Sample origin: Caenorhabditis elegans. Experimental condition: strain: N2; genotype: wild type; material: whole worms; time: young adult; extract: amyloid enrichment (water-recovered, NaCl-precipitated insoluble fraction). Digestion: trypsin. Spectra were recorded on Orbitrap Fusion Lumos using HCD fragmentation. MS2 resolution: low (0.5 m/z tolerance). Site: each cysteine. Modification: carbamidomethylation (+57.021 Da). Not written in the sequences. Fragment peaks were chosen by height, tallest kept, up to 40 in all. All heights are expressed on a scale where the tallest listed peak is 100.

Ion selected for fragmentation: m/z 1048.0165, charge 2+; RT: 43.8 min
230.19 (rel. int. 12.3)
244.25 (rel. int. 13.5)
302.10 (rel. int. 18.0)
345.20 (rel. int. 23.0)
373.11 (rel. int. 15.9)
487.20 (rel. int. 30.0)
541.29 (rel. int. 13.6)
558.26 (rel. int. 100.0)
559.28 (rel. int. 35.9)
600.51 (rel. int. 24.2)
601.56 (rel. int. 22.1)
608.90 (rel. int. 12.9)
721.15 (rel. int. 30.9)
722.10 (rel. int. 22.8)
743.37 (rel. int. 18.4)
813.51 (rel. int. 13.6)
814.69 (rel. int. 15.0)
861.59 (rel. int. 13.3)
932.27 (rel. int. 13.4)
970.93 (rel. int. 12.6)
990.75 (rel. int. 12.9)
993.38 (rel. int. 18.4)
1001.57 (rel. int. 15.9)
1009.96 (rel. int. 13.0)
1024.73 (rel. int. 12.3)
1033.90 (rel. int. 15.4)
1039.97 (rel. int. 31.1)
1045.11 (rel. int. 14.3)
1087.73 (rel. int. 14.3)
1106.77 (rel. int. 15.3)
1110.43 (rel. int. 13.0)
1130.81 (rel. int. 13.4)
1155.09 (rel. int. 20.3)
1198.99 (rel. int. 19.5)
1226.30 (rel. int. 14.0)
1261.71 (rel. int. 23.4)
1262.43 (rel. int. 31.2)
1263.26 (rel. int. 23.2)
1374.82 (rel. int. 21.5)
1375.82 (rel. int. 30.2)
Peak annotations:
m/z 600.51: y(5)
m/z 813.51: y(8)
m/z 1261.71: y(12)
m/z 1374.82: y(13)
m/z 373.11: b(3)
m/z 487.20: b(4)
m/z 558.26: b(5)
m/z 721.15: b(6)
m/z 541.29: b(5)-NH3
m/z 932.27: b(8)-NH3
m/z 345.20: a(3)
m/z 1039.97: parent-NH3^2+
m/z 559.28: b(5) M+1
Leading candidate: [Acetyl]-SGWNAYIDTMTAAAPSIKR (prob. 90%)
Modifications: acetylation on the N-terminus; Formula: C92H143N25O29S; Theoretical neutral mass: 2094.0204 Da; Precursor mass error: -0.9 ppm; Protein: Profilin-1 (pfn-1, Q9XW16); Protein positions: 2-20; Taxon: Caenorhabditis elegans; Observed mass: 2094.018 Da